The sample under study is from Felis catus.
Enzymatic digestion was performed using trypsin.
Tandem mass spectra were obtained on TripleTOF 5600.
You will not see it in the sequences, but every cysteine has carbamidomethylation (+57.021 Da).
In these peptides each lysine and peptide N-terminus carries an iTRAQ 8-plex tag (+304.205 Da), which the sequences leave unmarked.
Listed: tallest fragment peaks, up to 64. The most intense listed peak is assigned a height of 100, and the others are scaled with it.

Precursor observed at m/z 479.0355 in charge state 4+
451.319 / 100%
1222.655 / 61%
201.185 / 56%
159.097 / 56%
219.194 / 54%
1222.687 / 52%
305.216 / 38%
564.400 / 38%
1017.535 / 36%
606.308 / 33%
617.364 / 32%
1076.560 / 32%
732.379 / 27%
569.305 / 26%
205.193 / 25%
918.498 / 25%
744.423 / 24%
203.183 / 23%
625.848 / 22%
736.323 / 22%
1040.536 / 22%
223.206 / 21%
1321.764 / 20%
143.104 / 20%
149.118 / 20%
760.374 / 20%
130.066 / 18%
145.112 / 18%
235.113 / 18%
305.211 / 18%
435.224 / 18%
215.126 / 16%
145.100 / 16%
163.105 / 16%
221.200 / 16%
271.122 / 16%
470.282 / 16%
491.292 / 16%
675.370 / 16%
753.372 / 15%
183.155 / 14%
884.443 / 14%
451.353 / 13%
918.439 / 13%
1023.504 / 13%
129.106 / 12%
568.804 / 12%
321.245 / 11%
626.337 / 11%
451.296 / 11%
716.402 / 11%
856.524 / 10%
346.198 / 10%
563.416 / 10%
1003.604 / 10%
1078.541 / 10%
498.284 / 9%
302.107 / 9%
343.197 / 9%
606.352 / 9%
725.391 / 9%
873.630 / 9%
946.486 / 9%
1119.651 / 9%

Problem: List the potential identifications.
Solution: WDFMRPIVLK
How sure: high, 99%
Alternatives: n/a

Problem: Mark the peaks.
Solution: 305.211 = whole tag, 451.319 = y1, 491.292 = b1, 498.284 = int. MRPI, 564.400 = y2, 569.305 = b6^2+, 606.308 = b2, 625.848 = b7^2+, 675.370 = b8^2+, 725.391 = a3, 884.443 = b4, 1023.504 = b5-NH3, 1040.536 = b5

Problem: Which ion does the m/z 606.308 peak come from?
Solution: For m/z 606.308, the assignment is b2: the first 2 residues (WD), charge 1+.

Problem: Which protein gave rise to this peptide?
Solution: Cullin-5 (CUL5, G1FQD7), residues 19 to 28.